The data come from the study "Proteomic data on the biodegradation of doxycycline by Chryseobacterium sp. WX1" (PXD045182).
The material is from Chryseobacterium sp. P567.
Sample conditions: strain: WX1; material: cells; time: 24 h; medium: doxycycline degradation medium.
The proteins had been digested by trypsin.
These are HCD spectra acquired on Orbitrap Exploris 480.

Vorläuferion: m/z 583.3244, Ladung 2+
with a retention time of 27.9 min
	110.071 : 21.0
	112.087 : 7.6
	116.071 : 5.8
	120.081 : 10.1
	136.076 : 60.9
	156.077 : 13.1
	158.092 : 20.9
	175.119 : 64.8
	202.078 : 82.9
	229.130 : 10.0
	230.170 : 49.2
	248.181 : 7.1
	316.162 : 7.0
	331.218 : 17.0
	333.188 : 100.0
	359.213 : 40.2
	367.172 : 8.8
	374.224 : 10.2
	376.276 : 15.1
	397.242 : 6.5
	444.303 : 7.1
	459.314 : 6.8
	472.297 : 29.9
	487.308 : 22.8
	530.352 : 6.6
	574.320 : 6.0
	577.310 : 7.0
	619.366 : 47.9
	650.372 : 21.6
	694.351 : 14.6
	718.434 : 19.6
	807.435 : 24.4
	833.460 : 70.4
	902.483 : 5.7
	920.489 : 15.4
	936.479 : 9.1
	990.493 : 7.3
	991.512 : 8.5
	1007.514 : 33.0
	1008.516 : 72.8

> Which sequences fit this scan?
(tmt)-EIFVDSAR
How sure: confident, 99%
Also possible: none

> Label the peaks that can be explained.
175.119 y1, 333.188 y3, 694.351 y6, 807.435 y7, 359.213 b1, 472.297 b2, 619.366 b3, 718.434 b4, 833.460 b5, 920.489 b6, 158.092 y1-17, 229.130 y2-17, 316.162 y3-17, 902.483 b6-18, 331.218 a1, 444.303 a2, 574.320 precursor-18(2+), 112.087 imm R-17, 120.081 imm F, 230.170 whole tag

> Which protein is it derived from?
Large ribosomal subunit protein uL22 (rplV, A0A0N0ZX59, Chryseobacterium indologenes), residues 93 to 100 (shared; other genes: 1).

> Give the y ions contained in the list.
y1, y3, y6 and y7.

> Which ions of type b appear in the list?
b1, b2, b3, b4, b5 and b6.

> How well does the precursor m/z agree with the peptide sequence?
Error in ppm: +0.1 (calculated m/z 583.3244).